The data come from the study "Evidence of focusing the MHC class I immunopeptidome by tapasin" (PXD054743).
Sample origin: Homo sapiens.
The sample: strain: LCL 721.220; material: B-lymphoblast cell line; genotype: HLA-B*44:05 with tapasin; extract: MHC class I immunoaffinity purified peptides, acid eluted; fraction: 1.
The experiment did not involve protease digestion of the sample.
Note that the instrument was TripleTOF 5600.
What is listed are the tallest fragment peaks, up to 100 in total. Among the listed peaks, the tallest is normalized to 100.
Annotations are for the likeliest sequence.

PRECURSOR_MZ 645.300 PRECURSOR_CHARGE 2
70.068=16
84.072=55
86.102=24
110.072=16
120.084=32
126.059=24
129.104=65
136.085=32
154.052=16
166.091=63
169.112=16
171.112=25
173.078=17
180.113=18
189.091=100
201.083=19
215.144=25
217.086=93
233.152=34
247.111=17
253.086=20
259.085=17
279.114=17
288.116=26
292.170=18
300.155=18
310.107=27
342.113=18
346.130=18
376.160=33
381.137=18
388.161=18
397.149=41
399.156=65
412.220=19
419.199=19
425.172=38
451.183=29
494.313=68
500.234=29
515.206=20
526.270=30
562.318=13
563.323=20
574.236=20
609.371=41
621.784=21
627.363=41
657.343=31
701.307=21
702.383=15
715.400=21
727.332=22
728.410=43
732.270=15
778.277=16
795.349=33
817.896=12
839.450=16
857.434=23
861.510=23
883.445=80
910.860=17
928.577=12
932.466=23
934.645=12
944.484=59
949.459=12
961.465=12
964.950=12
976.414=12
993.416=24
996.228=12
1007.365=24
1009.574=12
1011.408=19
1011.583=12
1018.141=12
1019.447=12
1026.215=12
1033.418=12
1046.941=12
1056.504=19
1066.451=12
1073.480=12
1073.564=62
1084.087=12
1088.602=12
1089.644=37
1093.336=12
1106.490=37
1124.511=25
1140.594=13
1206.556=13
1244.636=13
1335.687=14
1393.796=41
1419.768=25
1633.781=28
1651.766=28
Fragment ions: y1 +F at 166.091, y4 +KSL at 494.313, y6 +AY at 728.410, y7 +E at 857.434, y8 +S at 944.484, b2 +SE at 217.086, b3 +E at 346.130, b9 at 1011.408, b10 +L at 1124.511, y7-H2O at 839.450, y9-NH3 at 1056.504, b7-H2O at 778.277, b9-H2O at 993.416, b10-H2O at 1106.490, a2 at 189.091, Imm-F at 120.084
Match: SEESEAYKSLF
P(correct): 90%
Also possible: nothing close
Mods: none; Molecular formula: C57H84N12O22; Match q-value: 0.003; Protein: Replication termination factor 2 (RTF2, Q9BY42); Location: 272-282; Taxon: Homo sapiens; Measured neutral mass: 1288.585 Da; Order not fixed by the main ion series: S1-E2, A6-Y7, K8-S9